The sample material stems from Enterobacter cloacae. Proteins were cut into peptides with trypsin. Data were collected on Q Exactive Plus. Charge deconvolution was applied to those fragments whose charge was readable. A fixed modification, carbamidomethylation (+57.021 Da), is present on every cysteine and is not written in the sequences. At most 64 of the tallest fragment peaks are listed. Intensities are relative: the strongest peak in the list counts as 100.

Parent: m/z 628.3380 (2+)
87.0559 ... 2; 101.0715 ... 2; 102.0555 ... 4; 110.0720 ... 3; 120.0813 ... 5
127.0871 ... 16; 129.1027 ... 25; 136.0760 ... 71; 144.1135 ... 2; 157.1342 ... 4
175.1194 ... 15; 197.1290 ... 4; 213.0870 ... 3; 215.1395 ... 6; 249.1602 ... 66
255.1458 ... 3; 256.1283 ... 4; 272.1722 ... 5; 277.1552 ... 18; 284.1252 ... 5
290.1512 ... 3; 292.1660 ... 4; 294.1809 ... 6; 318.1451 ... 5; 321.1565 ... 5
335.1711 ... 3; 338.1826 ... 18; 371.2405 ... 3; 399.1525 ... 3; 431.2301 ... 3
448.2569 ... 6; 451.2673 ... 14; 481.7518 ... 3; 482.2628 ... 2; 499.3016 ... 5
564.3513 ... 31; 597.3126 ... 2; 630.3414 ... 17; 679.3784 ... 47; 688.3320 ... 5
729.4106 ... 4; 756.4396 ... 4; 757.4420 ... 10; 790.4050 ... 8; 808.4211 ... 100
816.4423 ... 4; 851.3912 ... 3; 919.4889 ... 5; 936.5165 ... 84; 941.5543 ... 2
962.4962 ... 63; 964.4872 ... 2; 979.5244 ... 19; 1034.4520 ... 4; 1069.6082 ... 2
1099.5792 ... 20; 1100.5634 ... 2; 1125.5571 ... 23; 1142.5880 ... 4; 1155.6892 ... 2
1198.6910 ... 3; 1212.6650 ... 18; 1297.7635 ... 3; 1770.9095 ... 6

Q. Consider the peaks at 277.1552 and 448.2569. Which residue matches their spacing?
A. Difference 171.1017, in line with lysine (K) with carbamylation (residue mass 171.1008).

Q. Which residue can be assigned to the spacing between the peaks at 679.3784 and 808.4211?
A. A residue mass of 129.0426, that of glutamate (E), matches the observed gap of 129.0427.

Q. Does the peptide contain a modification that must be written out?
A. Yes, carbamylation on K3.

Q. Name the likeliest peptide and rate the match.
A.
1. LYK[+43.0058]EDLIYR (prob. 0.90)

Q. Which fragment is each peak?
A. 102.06: Imm-E | 136.08: Imm-Y | 175.12: y1 | 249.16: a2 | 277.16: b2 | 321.16: y2-NH3 | 335.17: internal-YK[+43.0058] | 338.18: y2 | 431.23: b3-NH3 | 448.26: b3 | 451.27: y3 | 481.75: y7-NH3^2 | 564.35: y4 | 679.38: y5 | 790.41: y6-H2O | 808.42: y6 | 962.50: y7-NH3 | 979.52: y7 | 1125.56: y8-NH3 | 1142.59: y8